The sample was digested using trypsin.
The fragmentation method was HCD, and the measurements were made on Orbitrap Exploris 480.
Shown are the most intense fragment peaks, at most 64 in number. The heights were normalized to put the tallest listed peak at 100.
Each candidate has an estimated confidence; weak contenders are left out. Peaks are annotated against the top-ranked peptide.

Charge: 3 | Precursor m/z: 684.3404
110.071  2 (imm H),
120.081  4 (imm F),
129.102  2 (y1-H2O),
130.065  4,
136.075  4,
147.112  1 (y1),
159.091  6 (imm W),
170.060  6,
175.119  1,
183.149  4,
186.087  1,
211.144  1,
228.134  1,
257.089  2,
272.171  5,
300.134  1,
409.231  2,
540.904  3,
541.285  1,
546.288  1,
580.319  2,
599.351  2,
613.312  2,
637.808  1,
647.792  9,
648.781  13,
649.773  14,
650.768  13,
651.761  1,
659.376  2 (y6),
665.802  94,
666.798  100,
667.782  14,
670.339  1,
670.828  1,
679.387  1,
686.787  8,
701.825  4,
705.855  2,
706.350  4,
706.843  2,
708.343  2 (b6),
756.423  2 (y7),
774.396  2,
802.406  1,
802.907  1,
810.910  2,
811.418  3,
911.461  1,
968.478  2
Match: HGWVVEIDPFDPQSTPVK
Probability: 40%
Other possibilities: HISIEEEHLRRM[Oxidation]EEAR (confidence 5%); something unlisted (confidence 55%)
Neutral mass: 2049.999 Da